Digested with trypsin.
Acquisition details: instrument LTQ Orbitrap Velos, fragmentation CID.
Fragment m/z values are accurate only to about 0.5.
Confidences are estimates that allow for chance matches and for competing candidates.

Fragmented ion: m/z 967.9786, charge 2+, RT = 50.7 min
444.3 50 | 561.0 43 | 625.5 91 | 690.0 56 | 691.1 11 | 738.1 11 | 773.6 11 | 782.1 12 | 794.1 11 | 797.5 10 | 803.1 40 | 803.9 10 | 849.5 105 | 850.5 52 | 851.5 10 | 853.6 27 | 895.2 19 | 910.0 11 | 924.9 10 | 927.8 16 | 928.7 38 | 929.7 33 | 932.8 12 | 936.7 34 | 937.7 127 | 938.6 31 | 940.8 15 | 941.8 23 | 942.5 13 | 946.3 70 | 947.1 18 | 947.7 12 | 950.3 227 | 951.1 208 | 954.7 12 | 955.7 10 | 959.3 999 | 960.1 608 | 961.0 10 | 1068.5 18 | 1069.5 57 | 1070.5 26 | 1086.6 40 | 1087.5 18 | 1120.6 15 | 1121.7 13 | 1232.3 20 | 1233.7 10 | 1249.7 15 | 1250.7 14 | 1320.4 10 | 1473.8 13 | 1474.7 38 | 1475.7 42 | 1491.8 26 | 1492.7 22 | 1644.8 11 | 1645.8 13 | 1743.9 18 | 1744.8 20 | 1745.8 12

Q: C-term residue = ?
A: Arginine, R.

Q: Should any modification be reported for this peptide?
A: No modification to report.

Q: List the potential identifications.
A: QTTPEEERDYLEAVVR
Posterior probability: 99%

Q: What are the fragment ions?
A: 444.3: y4; 561.0: y9++; 625.5: y10++ or b10++; 690.0: y11++; 803.1: y13++; 849.5: y7; 850.5: y7 iso1; 853.6: y14++; 959.3: precursor-H2O++; 1069.5: b9-NH3; 1070.5: b9-NH3 iso1; 1086.6: b9; 1087.5: b9 iso1; 1474.7: b12-NH3; 1475.7: b12-NH3 iso1; 1491.8: b12; 1492.7: b12 iso1

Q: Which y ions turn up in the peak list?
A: y4, y7, y9, y11, y13 and y14.